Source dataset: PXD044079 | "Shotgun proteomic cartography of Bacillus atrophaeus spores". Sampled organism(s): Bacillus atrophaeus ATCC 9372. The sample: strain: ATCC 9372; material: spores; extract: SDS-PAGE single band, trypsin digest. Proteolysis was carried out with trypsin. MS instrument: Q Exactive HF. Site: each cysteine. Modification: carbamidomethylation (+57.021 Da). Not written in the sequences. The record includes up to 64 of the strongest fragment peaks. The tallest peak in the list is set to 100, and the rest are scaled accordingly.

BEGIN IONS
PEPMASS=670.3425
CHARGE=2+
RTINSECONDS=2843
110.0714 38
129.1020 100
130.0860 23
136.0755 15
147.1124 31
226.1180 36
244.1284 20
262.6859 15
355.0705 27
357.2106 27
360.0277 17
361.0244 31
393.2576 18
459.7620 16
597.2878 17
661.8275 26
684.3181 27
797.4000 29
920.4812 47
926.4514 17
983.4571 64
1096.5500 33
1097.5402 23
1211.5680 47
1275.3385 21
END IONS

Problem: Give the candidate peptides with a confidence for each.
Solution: KDIGELSGYTEK (0.99)

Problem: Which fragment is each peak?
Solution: {"129.1020": "y1-H2O", "130.0860": "y1-NH3", "136.0755": "immonium Y", "147.1124": "y1", "226.1180": "b2-H2O", "244.1284": "b2", "357.2106": "b3", "597.2878": "y5", "661.8275": "precursor-NH3++", "684.3181": "y6", "797.4000": "y7", "926.4514": "y8", "983.4571": "y9", "1096.5500": "y10", "1211.5680": "y11"}

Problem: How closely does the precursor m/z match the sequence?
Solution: The error is +2.8 ppm, given a calculated m/z of 670.3406.

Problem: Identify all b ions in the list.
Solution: b2 and b3.

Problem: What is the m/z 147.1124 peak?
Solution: The m/z 147.1124 peak is y1, meaning the last residue (K), charge 1+.